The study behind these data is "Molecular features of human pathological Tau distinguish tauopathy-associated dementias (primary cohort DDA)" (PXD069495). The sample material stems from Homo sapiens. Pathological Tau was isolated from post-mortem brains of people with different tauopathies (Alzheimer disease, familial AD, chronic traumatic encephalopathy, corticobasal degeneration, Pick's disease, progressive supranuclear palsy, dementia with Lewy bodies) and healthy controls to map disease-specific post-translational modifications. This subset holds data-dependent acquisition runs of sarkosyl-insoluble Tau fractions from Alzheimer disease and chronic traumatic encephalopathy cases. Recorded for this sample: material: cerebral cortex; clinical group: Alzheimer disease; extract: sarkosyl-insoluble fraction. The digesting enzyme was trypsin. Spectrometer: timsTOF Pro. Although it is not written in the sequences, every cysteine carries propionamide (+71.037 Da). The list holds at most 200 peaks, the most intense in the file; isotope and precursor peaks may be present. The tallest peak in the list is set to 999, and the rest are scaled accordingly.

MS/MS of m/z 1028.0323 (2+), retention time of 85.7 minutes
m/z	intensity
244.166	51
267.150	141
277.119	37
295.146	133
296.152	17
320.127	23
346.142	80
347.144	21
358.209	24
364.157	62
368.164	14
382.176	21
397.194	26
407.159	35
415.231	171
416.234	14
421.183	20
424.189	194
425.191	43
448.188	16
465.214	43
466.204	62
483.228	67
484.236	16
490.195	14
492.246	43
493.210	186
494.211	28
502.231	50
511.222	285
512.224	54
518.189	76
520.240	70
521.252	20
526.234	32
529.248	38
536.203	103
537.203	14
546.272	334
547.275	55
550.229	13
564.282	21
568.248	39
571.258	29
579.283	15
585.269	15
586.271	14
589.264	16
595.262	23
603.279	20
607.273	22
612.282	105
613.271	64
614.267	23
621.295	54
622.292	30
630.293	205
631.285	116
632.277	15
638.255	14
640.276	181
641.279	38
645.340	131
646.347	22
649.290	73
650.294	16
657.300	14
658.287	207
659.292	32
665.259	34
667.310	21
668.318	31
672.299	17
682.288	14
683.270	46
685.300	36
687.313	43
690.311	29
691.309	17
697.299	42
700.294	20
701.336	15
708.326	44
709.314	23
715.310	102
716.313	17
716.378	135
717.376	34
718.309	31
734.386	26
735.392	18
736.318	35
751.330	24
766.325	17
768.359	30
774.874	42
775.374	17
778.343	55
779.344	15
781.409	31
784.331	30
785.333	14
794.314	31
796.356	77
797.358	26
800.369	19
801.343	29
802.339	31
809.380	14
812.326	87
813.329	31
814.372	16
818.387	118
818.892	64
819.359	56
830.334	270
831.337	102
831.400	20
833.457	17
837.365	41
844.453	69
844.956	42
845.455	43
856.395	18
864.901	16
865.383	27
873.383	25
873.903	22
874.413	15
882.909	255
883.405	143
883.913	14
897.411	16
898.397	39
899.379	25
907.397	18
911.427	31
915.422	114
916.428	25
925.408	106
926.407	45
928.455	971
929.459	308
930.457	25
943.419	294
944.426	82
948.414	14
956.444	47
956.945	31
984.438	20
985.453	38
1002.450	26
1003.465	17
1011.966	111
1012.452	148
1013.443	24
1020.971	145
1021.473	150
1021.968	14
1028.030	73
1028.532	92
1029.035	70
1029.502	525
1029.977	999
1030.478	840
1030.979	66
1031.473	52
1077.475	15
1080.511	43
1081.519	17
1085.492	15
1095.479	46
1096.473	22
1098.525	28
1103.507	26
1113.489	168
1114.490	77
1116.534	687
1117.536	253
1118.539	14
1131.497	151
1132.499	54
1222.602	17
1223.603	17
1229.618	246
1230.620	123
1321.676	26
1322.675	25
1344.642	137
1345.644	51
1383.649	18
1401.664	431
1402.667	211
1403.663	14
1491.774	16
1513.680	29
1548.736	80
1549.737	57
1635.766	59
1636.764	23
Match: FGYPVGIVGNNGVLFSESAK
ID confidence: 45%
Competing matches: something unlisted - 55%
Neutral mass: 2054.050 Da
Labelled peaks: y5 at 521.25 | y6 at 668.32 | y7 at 781.41 | y12 at 1222.60 | y13 at 1321.68 | y15 at 1491.77 | y17²⁺ at 844.45 | b3 at 368.16 | b4 at 465.21 | b5 at 564.28 | b6 at 621.30 | b7 at 734.39 | b8 at 833.46 | b5-H2O at 546.27 | b7-H2O at 716.38 | precursor²⁺ at 1028.03 | b5-H2O 13C at 547.28 | b7-H2O 13C at 717.38 | b7 13C at 735.39 | y17²⁺ 13C at 844.96 | y17²⁺ 13C2 at 845.46 | precursor²⁺ 13C at 1028.53 | precursor²⁺ 13C2 at 1029.04 | y12 13C at 1223.60 | y13 13C at 1322.68